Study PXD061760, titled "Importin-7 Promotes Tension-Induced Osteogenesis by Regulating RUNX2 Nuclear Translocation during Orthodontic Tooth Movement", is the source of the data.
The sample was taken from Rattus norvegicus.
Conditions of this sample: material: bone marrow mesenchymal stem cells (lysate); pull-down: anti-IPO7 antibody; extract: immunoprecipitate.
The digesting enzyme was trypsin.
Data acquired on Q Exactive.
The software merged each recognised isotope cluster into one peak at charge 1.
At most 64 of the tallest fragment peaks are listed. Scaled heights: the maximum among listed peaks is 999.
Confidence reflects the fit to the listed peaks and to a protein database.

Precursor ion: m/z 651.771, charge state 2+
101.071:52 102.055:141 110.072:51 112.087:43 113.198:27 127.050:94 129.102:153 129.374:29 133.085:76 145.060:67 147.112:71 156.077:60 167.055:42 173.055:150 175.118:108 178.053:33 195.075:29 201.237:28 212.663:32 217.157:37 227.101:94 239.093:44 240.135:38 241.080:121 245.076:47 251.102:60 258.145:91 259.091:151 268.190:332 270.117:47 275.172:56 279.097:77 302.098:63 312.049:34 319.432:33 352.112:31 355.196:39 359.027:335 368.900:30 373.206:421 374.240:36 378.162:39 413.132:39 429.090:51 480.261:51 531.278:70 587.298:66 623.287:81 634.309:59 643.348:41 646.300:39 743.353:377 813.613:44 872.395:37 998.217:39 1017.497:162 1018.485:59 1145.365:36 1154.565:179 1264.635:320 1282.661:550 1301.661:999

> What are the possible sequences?
GDEEEPDSAPEK
Match probability: 99%
Also possible: n/a

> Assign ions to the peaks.
y3: 373.206
y7: 743.353
y1-H2O: 129.102
b2: 173.055
imm E: 102.055
y2-H2O: 258.145
y1: 147.112
y5: 531.278
a2: 145.060
b3: 302.098
y3-H2O: 355.196
y6: 646.300
b4-H2O: 413.132
y8: 872.395